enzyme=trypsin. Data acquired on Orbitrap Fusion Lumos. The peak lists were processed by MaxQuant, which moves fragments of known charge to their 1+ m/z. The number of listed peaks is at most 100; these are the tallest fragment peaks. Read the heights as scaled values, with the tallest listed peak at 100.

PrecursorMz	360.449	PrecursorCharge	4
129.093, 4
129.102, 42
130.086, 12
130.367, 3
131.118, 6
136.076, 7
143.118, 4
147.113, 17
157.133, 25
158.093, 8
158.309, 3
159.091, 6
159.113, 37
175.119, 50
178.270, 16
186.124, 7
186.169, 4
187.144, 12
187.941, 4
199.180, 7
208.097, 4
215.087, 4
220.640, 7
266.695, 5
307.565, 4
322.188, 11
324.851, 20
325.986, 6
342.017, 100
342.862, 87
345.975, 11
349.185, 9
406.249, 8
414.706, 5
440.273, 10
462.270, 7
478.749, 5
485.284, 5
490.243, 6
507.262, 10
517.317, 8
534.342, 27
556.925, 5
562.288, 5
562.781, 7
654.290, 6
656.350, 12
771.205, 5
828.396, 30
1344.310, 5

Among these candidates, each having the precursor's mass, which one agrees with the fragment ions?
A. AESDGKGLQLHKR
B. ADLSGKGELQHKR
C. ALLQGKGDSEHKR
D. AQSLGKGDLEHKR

ALLQGKGDSEHKR, listed as C. Matched ions (b and y): 3 for A, 3 for B, 8 for C and 3 for D.

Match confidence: high
Fragment matches: 175.119: y1 | 440.273: y3 | 220.640: y3^2 | 656.350: y5 | 828.396: y7 | 414.706: y7^2 | 478.749: y8^2 | 507.262: y9^2 | 158.093: y1-17 | 562.288: y10-18^2 | 562.781: y10-17^2 | 157.133: a2